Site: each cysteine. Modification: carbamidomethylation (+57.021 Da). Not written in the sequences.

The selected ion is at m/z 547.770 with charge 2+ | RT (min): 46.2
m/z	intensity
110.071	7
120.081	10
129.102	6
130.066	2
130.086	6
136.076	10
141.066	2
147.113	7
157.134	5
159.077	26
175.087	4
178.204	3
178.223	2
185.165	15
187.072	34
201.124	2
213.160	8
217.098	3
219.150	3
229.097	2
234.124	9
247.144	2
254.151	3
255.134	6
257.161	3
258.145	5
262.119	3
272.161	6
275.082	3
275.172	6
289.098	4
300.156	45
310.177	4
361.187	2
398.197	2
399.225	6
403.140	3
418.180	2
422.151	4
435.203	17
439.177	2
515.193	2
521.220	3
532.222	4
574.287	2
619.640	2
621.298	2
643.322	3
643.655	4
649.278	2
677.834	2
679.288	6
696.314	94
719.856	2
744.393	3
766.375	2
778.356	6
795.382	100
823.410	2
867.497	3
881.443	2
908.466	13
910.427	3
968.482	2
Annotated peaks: y1 +K 147.113 | y2 +Q 275.172 | y3 +C 435.203 | y5 +FN 696.314 | y6 +V 795.382 | y6++ 398.197 | y7 +I 908.466 | b2 +DA 187.072 | b3 +I 300.156 | b4 +V 399.225 | y1-H2O 129.102 | y1-NH3 130.086 | y2-H2O 257.161 | y2-NH3 258.145 | y3-NH3 418.180 | y4-NH3 532.222 | y5-NH3 679.288 | y6-NH3 778.356 | a2 159.077 | a3 272.161 | internal-IV-CO 185.165 | internal-IV 213.160 | internal-VF-CO 219.150 | internal-FN-CO 234.124 | internal-VF 247.144 | internal-FN 262.119 | internal-NC 275.082 | internal-CQ 289.098 | internal-VFN 361.187 | internal-NCQ 403.140 | internal-FNC 422.151 | internal-VFNC 521.220 | Imm-F 120.081
Possible peptides:
#1 DAIVFNCQK	confident, 99%
Formula: C47H75N13O15S | Calculated mass: 1093.5226 Da | Bond coverage: 6 of 8 | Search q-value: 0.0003 | Observed mass: 1093.525 Da | Order not shown by the fragments: D1-A2, F5-N6

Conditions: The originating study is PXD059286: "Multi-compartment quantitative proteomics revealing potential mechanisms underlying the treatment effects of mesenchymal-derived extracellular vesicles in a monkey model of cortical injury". The biological material was derived from Macaca mulatta. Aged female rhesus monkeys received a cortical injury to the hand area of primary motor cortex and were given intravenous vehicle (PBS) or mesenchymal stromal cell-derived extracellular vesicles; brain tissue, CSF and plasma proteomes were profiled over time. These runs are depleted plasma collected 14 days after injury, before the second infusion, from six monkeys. Sample details: material: depleted plasma; health: cortical injury of primary motor cortex; time: 14 days after injury (before second infusion). Proteolysis: trypsin. Acquired on Orbitrap Fusion Lumos with HCD.